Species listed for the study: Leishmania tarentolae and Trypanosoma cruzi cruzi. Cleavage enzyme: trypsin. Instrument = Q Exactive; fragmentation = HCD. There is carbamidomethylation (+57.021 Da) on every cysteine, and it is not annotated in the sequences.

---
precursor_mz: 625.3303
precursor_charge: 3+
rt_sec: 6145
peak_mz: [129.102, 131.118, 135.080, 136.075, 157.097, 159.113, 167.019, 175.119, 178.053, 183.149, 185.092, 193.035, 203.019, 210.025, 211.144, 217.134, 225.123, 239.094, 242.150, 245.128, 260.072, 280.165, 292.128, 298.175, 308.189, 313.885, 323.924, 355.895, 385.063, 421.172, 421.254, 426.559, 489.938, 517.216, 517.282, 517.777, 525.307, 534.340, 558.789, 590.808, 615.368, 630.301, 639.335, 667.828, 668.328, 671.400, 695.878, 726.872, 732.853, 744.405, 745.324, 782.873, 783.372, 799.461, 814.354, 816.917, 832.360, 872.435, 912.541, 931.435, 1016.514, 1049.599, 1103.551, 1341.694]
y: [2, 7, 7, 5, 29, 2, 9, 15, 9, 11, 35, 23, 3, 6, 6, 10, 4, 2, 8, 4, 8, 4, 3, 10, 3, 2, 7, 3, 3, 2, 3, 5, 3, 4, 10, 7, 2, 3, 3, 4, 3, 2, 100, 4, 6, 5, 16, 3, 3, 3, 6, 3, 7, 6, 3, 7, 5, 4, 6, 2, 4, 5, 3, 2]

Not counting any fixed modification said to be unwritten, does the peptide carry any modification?
The answer is no.

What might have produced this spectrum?
IQYQEYHLQHLFVR
Estimated confidence: firm

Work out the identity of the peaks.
{"136.08": "immonium Y", "175.12": "y(1)", "225.12": "b(2)-NH3", "242.15": "b(2)", "421.25": "y(3)", "525.31": "y(8)²⁺", "534.34": "y(4)", "671.40": "y(5)", "726.87": "y(11)-NH3²⁺", "799.46": "y(6)", "816.92": "y(12)²⁺", "872.44": "y(13)-NH3²⁺", "912.54": "y(7)", "1049.60": "y(8)", "1341.69": "y(10)"}
Probable second peptide in the scan: RAECIDSVTESMSVAEDAAAARR [z=4] - b(4) 517.22, y(6) 615.37, b(5) 630.30, b(6) 745.32, b(7) 832.36, b(8) 931.44